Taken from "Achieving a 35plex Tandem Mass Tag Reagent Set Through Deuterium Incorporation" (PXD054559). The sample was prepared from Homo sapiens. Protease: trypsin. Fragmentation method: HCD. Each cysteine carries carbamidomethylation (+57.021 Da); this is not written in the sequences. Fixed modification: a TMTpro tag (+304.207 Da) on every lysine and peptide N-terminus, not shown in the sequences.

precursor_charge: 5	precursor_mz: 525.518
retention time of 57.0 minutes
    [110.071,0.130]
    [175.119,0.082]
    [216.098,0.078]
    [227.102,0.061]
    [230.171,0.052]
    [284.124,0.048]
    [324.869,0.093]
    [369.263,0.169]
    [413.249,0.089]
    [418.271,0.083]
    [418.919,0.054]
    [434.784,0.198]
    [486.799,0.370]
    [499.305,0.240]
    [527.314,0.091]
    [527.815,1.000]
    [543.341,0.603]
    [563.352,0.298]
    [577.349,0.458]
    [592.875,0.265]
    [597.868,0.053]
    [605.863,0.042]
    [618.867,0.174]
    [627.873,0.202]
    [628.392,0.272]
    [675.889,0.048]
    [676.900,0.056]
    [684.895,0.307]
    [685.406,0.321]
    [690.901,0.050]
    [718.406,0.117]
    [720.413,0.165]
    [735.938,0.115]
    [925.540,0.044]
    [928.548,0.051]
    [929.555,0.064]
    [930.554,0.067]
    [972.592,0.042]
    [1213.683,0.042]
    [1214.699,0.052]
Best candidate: KMEGVTNAVLHEVKR
Conf.: 0.99
Could also be: n/a
Monoisotopic mass: 2622.5461 Da; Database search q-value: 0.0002; Source protein: Alpha-ketoglutarate-dependent dioxygenase FTO (FTO, Q9C0B1); Protein positions: 409-423; Measured neutral mass: 2622.554 Da
Peak annotations:
110.071: imm H
175.119: y1
216.098: TN internal
324.869: y5+++
369.263: b1++
418.271: y4++
434.784: b2++
486.799: y5++
499.305: b3++
527.815: b4++
543.341: y6++
577.349: b5++
592.875: y7++
618.867: b6-H2O++
627.873: b6++
628.392: y8++
675.889: b7-H2O++
676.900: y9-NH3++
684.895: b7++
720.413: b8++
735.938: y10++
972.592: y5